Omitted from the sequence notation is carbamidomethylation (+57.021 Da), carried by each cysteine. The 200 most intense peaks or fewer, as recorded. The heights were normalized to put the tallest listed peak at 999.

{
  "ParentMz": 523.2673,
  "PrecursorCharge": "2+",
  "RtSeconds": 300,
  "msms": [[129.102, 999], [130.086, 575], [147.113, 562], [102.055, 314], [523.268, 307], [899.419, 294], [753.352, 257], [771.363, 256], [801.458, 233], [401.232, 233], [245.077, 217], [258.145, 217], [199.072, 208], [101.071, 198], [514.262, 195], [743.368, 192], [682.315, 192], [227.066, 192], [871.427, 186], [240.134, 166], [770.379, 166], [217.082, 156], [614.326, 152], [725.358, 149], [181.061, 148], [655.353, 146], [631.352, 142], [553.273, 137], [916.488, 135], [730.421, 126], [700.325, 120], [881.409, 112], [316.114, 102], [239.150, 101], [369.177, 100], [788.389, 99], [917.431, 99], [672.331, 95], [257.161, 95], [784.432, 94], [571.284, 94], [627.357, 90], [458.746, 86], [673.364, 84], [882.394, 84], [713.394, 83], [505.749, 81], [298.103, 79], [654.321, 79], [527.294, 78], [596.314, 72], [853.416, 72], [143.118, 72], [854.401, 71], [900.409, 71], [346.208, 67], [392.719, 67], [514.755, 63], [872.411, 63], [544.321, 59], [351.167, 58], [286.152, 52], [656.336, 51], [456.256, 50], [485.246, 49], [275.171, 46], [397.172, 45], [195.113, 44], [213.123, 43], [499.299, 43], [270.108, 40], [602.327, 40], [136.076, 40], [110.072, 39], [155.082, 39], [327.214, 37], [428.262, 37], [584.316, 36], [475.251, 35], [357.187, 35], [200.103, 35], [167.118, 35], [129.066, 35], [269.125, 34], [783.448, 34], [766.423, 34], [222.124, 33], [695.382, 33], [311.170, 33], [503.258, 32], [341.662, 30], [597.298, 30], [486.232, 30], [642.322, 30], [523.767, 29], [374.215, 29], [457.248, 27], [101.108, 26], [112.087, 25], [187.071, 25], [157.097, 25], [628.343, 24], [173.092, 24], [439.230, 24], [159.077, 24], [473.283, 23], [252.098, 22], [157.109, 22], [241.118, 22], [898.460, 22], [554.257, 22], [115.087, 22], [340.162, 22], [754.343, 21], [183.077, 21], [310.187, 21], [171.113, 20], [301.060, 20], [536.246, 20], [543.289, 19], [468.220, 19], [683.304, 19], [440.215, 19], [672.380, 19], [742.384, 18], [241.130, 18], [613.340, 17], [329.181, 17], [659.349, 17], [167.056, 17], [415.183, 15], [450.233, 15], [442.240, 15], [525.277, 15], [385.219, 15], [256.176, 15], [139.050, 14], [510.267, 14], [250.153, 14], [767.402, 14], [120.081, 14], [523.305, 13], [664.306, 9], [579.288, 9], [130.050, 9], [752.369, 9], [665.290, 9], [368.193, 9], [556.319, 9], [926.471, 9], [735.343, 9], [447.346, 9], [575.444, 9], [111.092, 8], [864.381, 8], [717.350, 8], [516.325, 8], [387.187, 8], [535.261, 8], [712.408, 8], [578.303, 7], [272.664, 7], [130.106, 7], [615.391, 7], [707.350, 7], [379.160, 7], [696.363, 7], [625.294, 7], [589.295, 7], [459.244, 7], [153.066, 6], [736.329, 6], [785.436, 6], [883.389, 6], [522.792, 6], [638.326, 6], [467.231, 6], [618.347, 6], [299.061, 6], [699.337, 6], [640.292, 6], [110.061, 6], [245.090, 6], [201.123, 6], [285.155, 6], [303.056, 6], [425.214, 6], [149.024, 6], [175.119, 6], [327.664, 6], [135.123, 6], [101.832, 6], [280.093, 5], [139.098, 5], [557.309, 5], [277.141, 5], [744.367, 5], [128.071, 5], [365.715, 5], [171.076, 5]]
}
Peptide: EDAVREAQK (0.99)
PTMs: none | Calculated mass: 1044.5200 Da | Share of listed intensity explained: 68% | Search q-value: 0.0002 | Organism: Mus musculus
Labelled peaks: y1 = 147.113; y2 = 275.171; y3 = 346.208; y4 = 475.251; y5 = 631.352; y6 = 730.421; y6^2 = 365.715; y7 = 801.458; y7^2 = 401.232; y8 = 916.488; y8^2 = 458.746; b2 = 245.077; b3 = 316.114; b4 = 415.183; b5 = 571.284; b6 = 700.325; b7 = 771.363; b8 = 899.419; y1-18 = 129.102; y1-17 = 130.086; y2-18 = 257.161; y2-17 = 258.145; y3-17 = 329.181; y5-18 = 613.340; y5-17 = 614.326; y6-18 = 712.408; y6-17 = 713.394; y7-18 = 783.448; y7-17 = 784.432; y7-17^2 = 392.719; y8-17^2 = 450.233; b2-18 = 227.066; b3-18 = 298.103; b4-18 = 397.172; b5-18 = 553.273; b5-17 = 554.257; b5-18^2 = 277.141; b6-18 = 682.315; b6-17 = 683.304; b6-18^2 = 341.662; b7-18 = 753.352; b7-17 = 754.343; b8-18 = 881.409; b8-17 = 882.394; a1 = 102.055; a2 = 217.082; a4 = 387.187; a5 = 543.289; a6 = 672.331; a7 = 743.368; a8 = 871.427; parent-18^2 = 514.262; parent-17^2 = 514.755; parent^2 = 523.268; int(AV-28) = 143.118; int(DA-28) = 159.077; int(AV) = 171.113; int(DA) = 187.071; int(AQ) = 200.103; int(VR) = 256.176; int(RE) = 286.152; int(AVR) = 327.214; int(REA) = 357.187; int(VRE) = 385.219; int(DAVR) = 442.240; int(AVRE) = 456.256; int(REAQ) = 485.246; Imm-Q = 101.071; Imm-K = 101.108; Imm-R-17 = 112.087; y1-18 iso1 = 130.106; y8^2 iso1 = 459.244; parent^2 iso1 = 523.767; a7 iso1 = 744.367; y7-17 iso1 = 785.436

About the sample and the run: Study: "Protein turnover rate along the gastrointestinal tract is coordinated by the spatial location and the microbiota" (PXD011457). Taxon: Mus musculus. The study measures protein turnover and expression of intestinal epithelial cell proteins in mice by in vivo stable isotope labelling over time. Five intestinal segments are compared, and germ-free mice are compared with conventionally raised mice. Recorded for this sample: treatment: germ-free. Protease used: trypsin. Fragmentation type: HCD.